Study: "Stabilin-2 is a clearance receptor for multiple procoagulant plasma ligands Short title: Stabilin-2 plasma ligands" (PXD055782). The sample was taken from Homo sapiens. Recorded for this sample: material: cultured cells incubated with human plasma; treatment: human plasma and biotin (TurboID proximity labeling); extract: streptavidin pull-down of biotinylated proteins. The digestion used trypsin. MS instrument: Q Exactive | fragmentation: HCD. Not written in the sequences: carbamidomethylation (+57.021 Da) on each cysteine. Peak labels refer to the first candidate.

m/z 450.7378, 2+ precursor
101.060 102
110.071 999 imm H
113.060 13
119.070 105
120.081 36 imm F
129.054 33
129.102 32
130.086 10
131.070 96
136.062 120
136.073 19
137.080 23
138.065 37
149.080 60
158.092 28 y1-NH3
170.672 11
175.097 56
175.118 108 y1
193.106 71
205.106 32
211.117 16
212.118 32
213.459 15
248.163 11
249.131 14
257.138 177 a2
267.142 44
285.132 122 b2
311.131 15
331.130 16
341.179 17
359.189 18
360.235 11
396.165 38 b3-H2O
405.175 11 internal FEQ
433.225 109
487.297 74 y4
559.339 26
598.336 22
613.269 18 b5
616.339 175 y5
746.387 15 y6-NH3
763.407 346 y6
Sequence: HFEQALR (very strong, 99%)
Modifications: none
Molecular formula: C40H61N13O11
Monoisotopic mass: 899.4613 Da
Precursor error: -0.3 ppm
Explained intensity: 64%
Bond coverage: 5 of 6
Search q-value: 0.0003
Protein: Prolyl 3-hydroxylase 2 (P3H2, Q8IVL5)
Protein's organism: Homo sapiens
Observed mass: 899.461 Da